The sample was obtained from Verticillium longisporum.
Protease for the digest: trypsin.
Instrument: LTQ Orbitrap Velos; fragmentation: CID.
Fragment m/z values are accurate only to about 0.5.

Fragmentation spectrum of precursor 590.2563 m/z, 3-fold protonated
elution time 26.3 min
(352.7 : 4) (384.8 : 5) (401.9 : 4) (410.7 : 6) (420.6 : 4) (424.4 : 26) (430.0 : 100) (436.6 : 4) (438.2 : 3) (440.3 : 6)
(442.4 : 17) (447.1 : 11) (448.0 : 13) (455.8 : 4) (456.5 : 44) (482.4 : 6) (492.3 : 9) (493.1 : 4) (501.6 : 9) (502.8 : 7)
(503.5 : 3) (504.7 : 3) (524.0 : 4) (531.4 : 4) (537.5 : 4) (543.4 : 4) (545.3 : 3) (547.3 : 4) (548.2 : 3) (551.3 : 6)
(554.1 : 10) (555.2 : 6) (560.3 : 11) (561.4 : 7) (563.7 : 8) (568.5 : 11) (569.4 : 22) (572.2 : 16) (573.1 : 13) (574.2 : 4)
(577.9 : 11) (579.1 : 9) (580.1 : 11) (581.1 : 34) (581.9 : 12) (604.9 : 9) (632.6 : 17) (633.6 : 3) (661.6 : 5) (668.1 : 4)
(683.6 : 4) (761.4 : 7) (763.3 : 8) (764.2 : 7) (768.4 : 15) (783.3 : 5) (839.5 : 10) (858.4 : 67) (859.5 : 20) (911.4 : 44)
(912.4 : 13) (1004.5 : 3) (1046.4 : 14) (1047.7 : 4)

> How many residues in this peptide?
Length: 15 residues.

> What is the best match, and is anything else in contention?
DKC(cam)M(ox)GC(cam)E(me)PEAIDVSK
Probability correct: 85%
Alternative assignments: something else - 15%

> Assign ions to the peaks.
632.6 -> y6 | 761.4 -> y7 | 858.4 -> y8 | 430.0 -> y8^2 | 501.6 -> y9^2 | 581.1 -> y10^2 | 763.3 -> y13^2 | 551.3 -> b4 | 911.4 -> b7 | 456.5 -> b7^2 | 569.4 -> b9^2 | 604.9 -> b10^2 | 543.4 -> y5-H2O | 492.3 -> y9-H2O^2 | 560.3 -> b9-H2O^2 | 768.4 -> b6 or b13^2 | 633.6 -> y6 iso1 | 859.5 -> y8 iso1 | 912.4 -> b7 iso1

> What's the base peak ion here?
m/z: 430.0 | Ion: y8^2 | Description: the last 8 residues (PEAIDVSK), charge 2+